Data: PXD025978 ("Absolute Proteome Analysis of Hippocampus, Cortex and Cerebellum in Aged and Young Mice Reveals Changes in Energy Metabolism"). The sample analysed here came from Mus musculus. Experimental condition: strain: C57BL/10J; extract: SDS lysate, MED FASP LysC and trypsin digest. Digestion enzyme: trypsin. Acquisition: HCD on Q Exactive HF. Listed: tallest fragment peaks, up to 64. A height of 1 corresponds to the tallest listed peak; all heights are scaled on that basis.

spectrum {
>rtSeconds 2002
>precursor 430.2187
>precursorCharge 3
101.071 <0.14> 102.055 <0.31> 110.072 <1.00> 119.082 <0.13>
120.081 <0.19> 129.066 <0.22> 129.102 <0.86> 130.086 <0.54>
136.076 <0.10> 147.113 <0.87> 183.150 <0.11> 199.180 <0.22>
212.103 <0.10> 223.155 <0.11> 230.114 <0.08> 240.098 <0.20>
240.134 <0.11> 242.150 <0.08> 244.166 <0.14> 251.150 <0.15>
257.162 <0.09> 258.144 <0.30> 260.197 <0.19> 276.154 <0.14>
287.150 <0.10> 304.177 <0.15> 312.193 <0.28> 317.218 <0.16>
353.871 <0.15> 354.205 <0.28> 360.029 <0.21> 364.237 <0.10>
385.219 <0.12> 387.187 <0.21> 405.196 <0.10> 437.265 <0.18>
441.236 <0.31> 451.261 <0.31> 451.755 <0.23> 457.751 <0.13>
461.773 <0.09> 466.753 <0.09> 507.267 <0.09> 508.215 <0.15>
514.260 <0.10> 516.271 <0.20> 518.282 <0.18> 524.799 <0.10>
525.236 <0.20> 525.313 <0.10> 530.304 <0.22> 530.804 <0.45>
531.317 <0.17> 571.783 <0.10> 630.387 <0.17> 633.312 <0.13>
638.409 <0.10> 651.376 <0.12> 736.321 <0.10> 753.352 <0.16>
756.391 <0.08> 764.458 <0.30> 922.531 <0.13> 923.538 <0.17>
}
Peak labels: 101.071 is Imm-Q, 102.055 is a1, 129.102 is y1-H2O, 130.086 is y1-NH3, 147.113 is y1, 230.114 is a2, 240.098 is b2-H2O, 258.144 is y2-H2O, 276.154 is y2, 385.219 is int RLD, 387.187 is y3-H2O, 405.196 is y3, 451.755 is y7^2, 507.267 is y8-H2O^2, 514.260 is int ERLD, 516.271 is y8^2, 518.282 is y4, 525.236 is b4-H2O, 571.783 is y9-NH3^2, 633.312 is y5, 753.352 is b6-H2O
ID: EQERLDIEEK 0.99
PTMs: none | Formula: C53H89N15O22 | Mass error: +2.8 ppm | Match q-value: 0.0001 | Source protein: Kinesin-like protein KIF3A (Kif3a, P28741) | Location: 524-533 | Organism: Mus musculus | Observed mass: 1287.634 Da